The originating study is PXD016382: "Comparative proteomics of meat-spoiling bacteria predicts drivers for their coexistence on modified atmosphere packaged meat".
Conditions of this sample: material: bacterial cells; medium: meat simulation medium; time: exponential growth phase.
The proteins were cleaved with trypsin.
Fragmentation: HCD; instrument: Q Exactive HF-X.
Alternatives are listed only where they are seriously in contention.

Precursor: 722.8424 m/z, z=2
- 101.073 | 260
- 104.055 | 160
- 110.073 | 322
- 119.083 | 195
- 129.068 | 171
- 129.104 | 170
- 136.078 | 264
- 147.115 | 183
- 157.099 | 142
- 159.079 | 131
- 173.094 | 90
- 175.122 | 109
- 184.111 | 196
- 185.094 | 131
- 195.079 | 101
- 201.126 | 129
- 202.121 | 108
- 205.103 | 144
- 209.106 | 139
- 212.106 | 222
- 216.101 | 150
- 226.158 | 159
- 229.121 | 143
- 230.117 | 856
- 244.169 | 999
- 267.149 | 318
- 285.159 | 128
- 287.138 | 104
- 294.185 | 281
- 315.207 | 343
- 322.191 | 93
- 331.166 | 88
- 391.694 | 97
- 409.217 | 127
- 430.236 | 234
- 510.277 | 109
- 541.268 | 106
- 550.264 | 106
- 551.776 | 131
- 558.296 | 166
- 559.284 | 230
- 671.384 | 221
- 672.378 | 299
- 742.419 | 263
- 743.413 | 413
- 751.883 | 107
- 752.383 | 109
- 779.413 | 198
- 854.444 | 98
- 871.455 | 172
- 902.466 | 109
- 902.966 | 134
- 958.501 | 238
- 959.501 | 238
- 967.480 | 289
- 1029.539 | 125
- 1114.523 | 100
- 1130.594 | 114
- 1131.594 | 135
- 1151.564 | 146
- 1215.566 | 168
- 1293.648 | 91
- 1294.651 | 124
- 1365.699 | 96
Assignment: TQTM[+15.9949]GMSEQIFR
Confidence: 0.98
Molecular formula: C59H97N17O21S2 | Neutral mass: 1443.670 Da
Fragment annotation: 101.07 imm Q, 104.06 imm M, 175.12 y1, 202.12 a2, 212.11 b2-H2O, 230.12 b2, 322.19 y2, 331.17 b3, 779.41 y6, 967.48 y8, 1114.52 y9, 1151.56 y10-CH4SO, 1215.57 y10
Apparently also in the isolation window: AGTMTTVHAYTASQALQDAPK (3+), giving 129.07 b2, 147.12 y1, 244.17 y2, 315.21 y3, 430.24 y4, 558.30 y5, 671.38 y6, 742.42 y7